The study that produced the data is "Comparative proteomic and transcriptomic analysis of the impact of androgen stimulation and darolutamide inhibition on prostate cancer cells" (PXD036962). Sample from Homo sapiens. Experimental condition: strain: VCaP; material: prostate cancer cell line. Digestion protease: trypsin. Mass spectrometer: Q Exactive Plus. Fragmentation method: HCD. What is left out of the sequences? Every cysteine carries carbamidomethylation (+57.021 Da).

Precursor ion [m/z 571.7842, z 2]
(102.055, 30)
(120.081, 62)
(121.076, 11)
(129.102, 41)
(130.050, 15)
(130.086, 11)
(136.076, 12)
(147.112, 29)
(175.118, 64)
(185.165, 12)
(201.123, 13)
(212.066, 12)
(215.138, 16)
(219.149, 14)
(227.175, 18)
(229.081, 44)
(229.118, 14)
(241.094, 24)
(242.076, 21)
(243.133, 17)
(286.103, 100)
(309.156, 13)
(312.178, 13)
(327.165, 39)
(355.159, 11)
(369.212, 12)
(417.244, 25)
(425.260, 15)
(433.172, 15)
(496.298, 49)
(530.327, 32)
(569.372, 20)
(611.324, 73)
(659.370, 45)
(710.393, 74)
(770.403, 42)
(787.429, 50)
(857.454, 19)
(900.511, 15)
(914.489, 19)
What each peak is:
b3 286.10
y6 710.39
y5 611.32
y1 175.12
imm F 120.08
y4 496.30
b2 229.08
imm E 102.06
y8 914.49
y7 857.45
b4 433.17
y3 425.26
y2 312.18
Possible sequences:
1. (fo)-AEGFVDALHR: 0.90
Theoretical neutral mass: 1141.5516 Da
Explained intensity: 50%
Cleavages seen: 8 of 9
Organism: Homo sapiens
Observed mass: 1141.554 Da
Residues the ladder does not order: A1-E2